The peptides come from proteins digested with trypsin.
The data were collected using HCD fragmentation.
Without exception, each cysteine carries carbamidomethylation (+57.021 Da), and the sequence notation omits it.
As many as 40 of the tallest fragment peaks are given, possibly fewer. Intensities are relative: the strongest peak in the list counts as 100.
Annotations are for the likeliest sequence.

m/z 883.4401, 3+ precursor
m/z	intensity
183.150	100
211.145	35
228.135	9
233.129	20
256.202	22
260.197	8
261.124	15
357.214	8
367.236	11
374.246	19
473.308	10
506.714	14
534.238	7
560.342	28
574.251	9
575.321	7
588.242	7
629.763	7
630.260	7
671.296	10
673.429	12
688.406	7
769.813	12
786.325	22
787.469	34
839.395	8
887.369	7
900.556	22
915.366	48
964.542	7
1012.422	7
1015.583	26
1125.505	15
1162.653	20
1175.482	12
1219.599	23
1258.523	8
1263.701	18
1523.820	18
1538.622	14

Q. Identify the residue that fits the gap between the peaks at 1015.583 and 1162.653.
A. The two peaks differ by 147.070; this matches phenylalanine (F), residue mass 147.068.

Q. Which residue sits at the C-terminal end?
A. It is lysine (K).

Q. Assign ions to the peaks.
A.
260.197 y2 +LK
374.246 y3 +N
473.308 y4 +V
560.342 y5 +S
673.429 y6 +L
787.469 y7 +N
900.556 y8 +I
1015.583 y9 +D
1162.653 y10 +F
1263.701 y11 +T
1523.820 y13 +PY
1219.599 y20^2
211.145 b2 +PL
1125.505 b9
357.214 y3-17
183.150 a2
228.135 int IN
233.129 int PY-28
261.124 int PY
534.238 int PYLC
574.251 int YLCH
671.296 int PYLCH
786.325 int PYLCHD

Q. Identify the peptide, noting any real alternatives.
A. PLPYLCHDEPYTFDINLSVNLK
Est. probability: 0.99

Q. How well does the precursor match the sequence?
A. Theoretical m/z = 883.4404, thus error = -0.3 ppm.